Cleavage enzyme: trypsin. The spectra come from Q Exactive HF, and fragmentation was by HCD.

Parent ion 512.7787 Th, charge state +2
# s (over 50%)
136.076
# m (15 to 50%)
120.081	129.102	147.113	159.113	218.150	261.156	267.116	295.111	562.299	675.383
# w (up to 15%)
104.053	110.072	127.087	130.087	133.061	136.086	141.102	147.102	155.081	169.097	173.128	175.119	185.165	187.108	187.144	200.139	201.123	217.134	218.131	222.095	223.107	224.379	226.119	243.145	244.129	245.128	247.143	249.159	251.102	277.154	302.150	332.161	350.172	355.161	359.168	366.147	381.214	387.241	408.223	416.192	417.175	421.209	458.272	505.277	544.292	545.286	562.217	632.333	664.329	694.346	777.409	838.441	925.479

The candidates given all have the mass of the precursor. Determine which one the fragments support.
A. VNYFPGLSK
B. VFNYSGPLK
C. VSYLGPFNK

Result: C, VSYLGPFNK.

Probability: 99%
Explained peaks: 147.113: y1; 261.156: y2; 408.223: y3; 505.277: y4; 562.299: y5; 675.383: y6; 838.441: y7; 925.479: y8; 187.108: b2; 350.172: b3; 129.102: y1-H2O; 130.087: y1-NH3; 243.145: y2-H2O; 244.129: y2-NH3; 169.097: b2-H2O; 332.161: b3-H2O; 159.113: a2; 127.087: int(GP-CO); 155.081: int(GP); 217.134: int(PF-CO); 223.107: int(SY-CO); 245.128: int(PF); 249.159: int(YL-CO); 251.102: int(SY); 277.154: int(YL); 302.150: int(GPF); 416.192: int(GPFN); 421.209: int(SYLG); 120.081: immonium F; 136.076: immonium Y